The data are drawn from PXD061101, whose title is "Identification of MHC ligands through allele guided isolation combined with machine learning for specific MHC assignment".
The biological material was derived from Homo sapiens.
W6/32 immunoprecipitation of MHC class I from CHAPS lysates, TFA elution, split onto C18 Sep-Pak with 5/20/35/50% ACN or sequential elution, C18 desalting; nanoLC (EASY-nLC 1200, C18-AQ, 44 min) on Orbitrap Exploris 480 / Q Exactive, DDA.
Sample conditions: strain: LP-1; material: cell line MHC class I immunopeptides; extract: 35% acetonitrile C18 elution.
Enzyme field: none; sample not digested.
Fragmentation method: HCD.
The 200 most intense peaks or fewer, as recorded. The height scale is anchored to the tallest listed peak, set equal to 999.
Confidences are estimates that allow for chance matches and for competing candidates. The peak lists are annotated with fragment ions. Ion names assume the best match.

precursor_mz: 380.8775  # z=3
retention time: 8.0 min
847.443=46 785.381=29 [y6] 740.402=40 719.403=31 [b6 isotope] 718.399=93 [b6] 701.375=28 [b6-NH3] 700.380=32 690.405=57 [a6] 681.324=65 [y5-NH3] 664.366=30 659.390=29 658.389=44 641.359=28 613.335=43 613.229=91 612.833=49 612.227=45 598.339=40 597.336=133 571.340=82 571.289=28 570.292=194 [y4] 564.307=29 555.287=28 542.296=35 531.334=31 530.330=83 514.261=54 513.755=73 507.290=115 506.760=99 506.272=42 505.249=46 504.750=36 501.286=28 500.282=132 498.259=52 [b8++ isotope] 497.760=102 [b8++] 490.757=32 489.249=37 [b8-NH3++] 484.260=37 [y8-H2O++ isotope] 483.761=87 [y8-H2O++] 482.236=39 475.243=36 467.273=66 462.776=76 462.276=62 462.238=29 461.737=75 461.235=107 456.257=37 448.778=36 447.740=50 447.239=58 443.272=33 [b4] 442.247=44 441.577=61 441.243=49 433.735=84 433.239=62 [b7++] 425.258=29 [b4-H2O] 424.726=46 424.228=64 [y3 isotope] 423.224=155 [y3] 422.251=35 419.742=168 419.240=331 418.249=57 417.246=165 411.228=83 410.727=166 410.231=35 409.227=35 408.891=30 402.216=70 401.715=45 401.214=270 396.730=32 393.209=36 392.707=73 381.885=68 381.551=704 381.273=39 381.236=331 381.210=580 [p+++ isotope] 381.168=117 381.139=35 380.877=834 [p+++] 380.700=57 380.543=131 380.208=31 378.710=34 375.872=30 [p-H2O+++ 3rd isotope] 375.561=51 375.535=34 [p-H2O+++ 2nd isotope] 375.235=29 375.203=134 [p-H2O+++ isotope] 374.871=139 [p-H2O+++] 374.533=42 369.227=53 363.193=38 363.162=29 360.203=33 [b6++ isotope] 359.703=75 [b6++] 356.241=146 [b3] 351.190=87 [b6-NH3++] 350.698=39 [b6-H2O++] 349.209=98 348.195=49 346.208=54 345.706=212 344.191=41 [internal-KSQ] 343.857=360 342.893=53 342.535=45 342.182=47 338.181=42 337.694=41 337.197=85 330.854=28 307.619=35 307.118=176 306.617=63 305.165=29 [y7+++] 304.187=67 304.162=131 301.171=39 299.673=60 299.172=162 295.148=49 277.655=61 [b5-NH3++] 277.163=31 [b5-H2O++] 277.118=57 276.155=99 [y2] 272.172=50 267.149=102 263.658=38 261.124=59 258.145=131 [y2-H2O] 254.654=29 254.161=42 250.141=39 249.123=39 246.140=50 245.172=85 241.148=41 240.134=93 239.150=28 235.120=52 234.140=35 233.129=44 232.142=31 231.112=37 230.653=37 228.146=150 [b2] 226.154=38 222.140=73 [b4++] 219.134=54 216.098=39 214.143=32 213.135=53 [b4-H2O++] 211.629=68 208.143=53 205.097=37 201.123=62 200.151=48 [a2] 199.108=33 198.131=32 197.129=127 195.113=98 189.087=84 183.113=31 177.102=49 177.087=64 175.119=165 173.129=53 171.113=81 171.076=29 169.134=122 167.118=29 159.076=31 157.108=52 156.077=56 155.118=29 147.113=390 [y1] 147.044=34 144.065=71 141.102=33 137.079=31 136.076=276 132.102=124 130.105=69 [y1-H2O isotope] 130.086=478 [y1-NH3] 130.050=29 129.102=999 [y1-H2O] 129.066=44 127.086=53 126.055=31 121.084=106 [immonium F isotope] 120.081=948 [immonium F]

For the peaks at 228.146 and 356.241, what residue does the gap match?
Observed 128.095, residue mass 128.095, matched to lysine (K).

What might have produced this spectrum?
RAKSQFFEK
P(correct): 99%